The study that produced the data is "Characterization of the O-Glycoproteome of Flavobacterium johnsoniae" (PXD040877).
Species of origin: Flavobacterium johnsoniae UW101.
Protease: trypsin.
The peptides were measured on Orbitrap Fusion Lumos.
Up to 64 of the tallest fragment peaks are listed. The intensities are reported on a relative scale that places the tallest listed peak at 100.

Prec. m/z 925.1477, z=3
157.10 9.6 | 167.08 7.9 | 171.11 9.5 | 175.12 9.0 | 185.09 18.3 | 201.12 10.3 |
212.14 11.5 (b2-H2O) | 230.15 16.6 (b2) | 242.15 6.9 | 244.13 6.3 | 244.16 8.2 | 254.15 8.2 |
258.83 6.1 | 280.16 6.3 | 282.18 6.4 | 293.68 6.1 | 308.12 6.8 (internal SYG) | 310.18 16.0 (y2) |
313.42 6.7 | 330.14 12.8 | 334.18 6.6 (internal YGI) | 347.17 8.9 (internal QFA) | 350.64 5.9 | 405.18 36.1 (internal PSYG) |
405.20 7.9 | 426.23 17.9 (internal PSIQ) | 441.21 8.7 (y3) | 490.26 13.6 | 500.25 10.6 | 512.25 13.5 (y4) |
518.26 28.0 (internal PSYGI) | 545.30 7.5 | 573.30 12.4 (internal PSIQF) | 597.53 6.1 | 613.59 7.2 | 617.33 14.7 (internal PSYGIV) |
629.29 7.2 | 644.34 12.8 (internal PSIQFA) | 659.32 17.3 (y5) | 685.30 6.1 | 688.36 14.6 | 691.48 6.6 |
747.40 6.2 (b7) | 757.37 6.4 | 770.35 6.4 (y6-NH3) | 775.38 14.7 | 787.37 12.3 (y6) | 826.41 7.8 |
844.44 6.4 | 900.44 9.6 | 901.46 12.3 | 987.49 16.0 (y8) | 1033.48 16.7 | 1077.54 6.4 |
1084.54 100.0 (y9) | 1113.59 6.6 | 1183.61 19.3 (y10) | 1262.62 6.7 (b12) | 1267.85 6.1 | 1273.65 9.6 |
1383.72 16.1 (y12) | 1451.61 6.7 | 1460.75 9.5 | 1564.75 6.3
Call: TKPSYGIVATEDKSIVPSIQFAMYK, 0.99
Mods: none | Molecular formula: C127H201N29O38S | Bond coverage: 12 of 24 | Protein: AB hydrolase-1 domain-containing protein (Fjoh_4027, A5FCM6) | Taxon: Flavobacterium johnsoniae | Measured neutral mass: 2772.421 Da